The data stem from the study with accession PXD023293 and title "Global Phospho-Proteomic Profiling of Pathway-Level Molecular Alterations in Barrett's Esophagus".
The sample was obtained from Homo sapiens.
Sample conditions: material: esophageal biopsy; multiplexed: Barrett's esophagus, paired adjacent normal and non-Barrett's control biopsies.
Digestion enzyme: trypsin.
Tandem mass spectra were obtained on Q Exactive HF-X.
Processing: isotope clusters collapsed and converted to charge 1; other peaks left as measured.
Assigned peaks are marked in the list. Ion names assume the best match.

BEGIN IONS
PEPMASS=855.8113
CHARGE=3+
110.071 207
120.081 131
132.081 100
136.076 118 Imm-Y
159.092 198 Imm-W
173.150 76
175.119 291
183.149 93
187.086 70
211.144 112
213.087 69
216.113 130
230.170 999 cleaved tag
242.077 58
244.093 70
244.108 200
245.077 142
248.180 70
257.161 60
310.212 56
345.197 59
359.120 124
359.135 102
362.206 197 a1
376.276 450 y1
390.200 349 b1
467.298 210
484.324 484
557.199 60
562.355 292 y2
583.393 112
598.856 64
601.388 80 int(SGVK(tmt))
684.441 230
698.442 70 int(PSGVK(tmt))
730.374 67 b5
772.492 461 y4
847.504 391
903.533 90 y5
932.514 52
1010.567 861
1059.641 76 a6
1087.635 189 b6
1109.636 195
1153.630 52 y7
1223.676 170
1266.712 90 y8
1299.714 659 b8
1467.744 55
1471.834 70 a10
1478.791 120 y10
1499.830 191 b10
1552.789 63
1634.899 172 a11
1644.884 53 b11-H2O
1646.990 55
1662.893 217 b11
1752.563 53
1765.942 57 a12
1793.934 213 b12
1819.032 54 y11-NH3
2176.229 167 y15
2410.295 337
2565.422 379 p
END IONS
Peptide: (tmt)-C(cam)PSGVK(tmt)PDLSYMPIWK(tmt)
Probability correct: 0.99
Competing matches: none in contention
Elemental formula: C110[13C]12H192N23[15N]3O29S2 | Calculated monoisotopic mass: 2564.4104 Da | Precursor mass error: +0.7 ppm | Share of listed intensity explained: 52% | Cleavages seen: 10 of 15 | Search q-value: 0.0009